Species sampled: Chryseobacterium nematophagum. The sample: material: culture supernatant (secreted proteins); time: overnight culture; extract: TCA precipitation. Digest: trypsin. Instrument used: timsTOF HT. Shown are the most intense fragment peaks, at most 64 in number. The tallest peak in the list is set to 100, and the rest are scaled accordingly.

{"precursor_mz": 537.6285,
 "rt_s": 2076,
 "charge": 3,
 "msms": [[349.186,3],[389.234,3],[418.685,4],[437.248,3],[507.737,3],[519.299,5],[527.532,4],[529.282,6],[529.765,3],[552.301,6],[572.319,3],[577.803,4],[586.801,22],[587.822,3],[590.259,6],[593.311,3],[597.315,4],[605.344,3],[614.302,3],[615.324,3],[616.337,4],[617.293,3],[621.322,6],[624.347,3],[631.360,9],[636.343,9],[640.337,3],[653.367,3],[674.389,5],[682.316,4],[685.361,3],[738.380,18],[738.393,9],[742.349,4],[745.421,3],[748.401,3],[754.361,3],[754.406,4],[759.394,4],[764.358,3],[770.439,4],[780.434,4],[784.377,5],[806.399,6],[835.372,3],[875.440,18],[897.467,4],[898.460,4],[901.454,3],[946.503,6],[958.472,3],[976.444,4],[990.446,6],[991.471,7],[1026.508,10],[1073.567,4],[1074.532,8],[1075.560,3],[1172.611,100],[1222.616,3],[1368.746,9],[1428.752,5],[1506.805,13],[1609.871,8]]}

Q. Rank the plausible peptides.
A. NKPVPSLHWYLEK
Estimated confidence: 0.99

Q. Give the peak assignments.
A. 1172.61 (y9); 586.80 (y9 2+); 738.38 (y5); 875.44 (y6); 1368.75 (y11); 636.34 (y10 2+); 552.30 (y4); 529.28 (y8-H2O 2+); 784.38 (PSLHWY internal); 519.30 (b5-NH3); 577.80 (y9-H2O 2+); 605.34 (b6-H2O); 1075.56 (y8); 389.23 (y3); 1222.62 (b10); 437.25 (b8 2+); 529.77 (y8-NH3 2+)